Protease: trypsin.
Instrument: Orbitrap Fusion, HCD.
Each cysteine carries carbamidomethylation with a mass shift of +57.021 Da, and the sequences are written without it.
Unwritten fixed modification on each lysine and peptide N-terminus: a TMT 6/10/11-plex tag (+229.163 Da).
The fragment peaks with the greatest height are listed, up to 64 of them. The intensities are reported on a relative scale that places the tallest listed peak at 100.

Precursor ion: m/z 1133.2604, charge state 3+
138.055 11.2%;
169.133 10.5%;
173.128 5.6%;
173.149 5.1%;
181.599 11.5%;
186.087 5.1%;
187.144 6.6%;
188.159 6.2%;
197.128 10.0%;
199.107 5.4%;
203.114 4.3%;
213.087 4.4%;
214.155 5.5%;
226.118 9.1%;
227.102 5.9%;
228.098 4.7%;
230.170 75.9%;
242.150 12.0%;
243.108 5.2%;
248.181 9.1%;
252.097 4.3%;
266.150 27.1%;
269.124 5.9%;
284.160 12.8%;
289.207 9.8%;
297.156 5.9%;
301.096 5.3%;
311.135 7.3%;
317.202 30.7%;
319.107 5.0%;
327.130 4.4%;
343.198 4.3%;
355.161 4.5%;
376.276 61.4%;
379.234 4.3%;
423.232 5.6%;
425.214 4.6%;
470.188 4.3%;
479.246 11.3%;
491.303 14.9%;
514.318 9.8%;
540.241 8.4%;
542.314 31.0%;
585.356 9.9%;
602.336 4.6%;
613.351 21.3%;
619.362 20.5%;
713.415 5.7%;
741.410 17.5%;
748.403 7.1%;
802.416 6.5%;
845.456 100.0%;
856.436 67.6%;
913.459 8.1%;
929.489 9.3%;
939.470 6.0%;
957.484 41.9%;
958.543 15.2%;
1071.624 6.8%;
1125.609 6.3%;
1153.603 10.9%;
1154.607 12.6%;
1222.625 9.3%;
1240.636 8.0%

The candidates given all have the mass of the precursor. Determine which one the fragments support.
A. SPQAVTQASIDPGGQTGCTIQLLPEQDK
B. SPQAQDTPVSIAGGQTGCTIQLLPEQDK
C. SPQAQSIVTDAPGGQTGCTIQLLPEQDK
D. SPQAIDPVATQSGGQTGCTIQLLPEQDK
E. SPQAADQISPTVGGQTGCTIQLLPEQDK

Option B. How many b and y ions does each candidate match? 11 for A, 16 for B, 12 for C, 11 for D and 11 for E.

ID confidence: 99%
Labelled peaks:
169.133 → int. PV-CO
186.087 → int. GQ
197.128 → int. PV
199.107 → int. TP
214.155 → int. IQ-CO
226.118 → int. PQ
227.102 → int. PE
230.170 → intact tag
242.150 → int. IQ
243.108 → int. GGQ
266.150 → int. PVS-H2O
284.160 → int. PVS
289.207 → a1
297.156 → int. PQA
301.096 → int. TGC-H2O
317.202 → b1
319.107 → int. TGC
343.198 → int. TIQ
355.161 → int. PEQ
376.276 → y1
423.232 → y5^2
425.214 → int. PQAQ
470.188 → int. PEQD
491.303 → y2
514.318 → a3
540.241 → int. PQAQD
542.314 → b3
585.356 → a4
602.336 → y3-NH3
613.351 → b4
619.362 → y3
713.415 → a5
741.410 → b5
748.403 → y4
845.456 → y5
856.436 → b6
929.489 → a7
939.470 → b7-H2O
957.484 → b7
958.543 → y6
1071.624 → y7
1125.609 → a9
1153.603 → b9
1154.607 → b9 isotope
1222.625 → b10-H2O
1240.636 → b10